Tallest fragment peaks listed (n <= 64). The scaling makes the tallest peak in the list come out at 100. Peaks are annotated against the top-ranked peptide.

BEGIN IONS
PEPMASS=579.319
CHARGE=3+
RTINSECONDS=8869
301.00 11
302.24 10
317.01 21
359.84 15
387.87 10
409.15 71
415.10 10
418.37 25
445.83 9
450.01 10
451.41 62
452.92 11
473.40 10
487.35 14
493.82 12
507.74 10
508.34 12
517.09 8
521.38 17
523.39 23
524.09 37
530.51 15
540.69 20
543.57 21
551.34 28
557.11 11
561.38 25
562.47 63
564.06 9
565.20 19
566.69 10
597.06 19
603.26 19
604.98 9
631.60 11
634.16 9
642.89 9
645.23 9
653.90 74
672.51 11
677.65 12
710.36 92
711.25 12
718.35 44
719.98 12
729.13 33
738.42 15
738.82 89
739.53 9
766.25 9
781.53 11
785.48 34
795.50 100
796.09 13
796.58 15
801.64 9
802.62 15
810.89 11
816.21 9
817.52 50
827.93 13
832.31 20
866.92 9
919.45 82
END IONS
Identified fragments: 317.01 [y3], 672.51 [y6], 832.31 [y7], 919.45 [y8], 418.37 [b1], 718.35 [b3], 817.52 [b4], 653.90 [b8++], 710.36 [b9++], 738.82 [b10++], 795.50 [b11++]
Matches:
* (tmtpro)-LWNVSC(cam)ELLGIQ: 0.99
Mods: a TMTpro tag on the N-terminus and carbamidomethylation on C6 | Monoisotopic mass: 1734.9299 Da | Matched intensity: 40% | Bonds covered: 9 of 11 | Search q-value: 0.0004 | From protein: Retinol dehydrogenase 12 (Rdh12, Q8BYK4) | Position in protein: 303-314 | Species: Mus musculus | Specificity: one end was not made by the enzyme | Residues the ladder does not order: W2-N3, E7-L8

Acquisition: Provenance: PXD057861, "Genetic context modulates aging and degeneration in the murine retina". The sample is from Mus musculus. Sample conditions: material: retina; mixed conditions: nine mouse strains at 4, 12 and 18 months, both sexes, plus pooled carrier channel. Peptides were produced with trypsin as the protease. MS/MS on Orbitrap Eclipse, fragmentation by CID. The fragment scans are low resolution (about ±0.5 m/z).